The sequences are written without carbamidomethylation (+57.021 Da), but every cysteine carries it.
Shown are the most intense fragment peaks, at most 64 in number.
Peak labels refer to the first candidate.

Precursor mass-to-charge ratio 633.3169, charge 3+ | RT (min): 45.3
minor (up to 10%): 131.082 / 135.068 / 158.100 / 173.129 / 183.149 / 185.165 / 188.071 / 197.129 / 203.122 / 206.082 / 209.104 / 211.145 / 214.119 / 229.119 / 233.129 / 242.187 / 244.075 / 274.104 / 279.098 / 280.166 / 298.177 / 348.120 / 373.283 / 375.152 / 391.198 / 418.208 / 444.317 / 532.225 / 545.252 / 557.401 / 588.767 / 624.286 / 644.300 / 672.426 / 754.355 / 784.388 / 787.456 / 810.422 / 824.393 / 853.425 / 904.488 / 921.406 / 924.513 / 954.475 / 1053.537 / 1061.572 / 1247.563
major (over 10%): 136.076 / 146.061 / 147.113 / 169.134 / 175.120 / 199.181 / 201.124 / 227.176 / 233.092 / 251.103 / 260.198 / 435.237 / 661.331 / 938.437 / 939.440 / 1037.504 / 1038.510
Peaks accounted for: {"y1": 147.113, "y2": 260.198, "y3": 373.283, "y4": 444.317, "y5": 557.401, "y6": 672.426, "y7": 787.456, "y8": 924.513, "y9": 1061.572, "y15++": 810.422, "b2": 279.098, "y2-H2O": 242.187, "b3-H2O": 348.120, "a2": 251.103, "int SAD": 274.104, "int SADT": 375.152, "Y immonium": 136.076}
Proposed peptide: DYSADTLAHHN(+0.98)DIALLK
Posterior probability: 99%
PTMs: deamidation on N11
Chemical formula: C83H128N22O29
Precursor mass error: +3.7 ppm
Matched intensity: 37%
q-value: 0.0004
Species: Homo sapiens
Order not fixed by the main ion series: D1-Y2, S3-A8

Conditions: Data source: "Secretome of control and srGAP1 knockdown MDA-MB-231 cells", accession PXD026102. The analysed material came from Homo sapiens. Proteins were digested with trypsin. MS/MS acquired on Q Exactive HF.